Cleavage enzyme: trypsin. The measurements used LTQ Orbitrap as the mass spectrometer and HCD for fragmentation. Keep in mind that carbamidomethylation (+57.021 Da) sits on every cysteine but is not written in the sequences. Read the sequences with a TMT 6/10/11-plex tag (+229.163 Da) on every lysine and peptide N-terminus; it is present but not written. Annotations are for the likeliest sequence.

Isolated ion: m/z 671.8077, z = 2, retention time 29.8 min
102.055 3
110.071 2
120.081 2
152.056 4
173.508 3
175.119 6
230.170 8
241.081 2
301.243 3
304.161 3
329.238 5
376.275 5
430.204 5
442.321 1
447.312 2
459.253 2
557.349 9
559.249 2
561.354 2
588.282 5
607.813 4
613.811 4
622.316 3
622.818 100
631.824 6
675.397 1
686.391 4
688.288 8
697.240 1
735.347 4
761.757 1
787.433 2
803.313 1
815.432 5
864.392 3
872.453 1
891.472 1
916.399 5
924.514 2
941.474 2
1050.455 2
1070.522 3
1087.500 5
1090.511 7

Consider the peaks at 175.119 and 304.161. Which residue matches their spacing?
The gap equals 129.042 and corresponds to glutamate (E), which has a residue mass of 129.043.

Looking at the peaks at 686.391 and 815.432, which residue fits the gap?
The peaks are 129.041 apart, matching glutamate (E) with residue mass 129.043.

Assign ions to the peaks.
175.119 y(1), 304.161 y(2), 329.238 b(1), 442.321 b(2), 557.349 b(3), 686.391 b(4), 815.432 b(5), 872.453 b(6), 430.204 y(4)-H3PO4, 559.249 y(5)-H3PO4, 688.288 y(6)-H3PO4, 803.313 y(7)-H3PO4, 916.399 y(8)-H3PO4, 941.474 b(7)-H3PO4, 1070.522 b(8)-H3PO4, 301.243 a(1), 787.433 a(5), 622.818 precursor-H3PO4 2+, 102.055 immonium E, 230.170 tag ion

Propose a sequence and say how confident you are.
1. VLDEEGS[Phospho]ER: very strong

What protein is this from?
17S U2 SnRNP complex component HTATSF1 (HTATSF1, O43719), residues 610 to 618.

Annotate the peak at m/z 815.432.
That's b(5) at m/z 815.432, in other words the first 5 residues (VLDEE), charge 1+.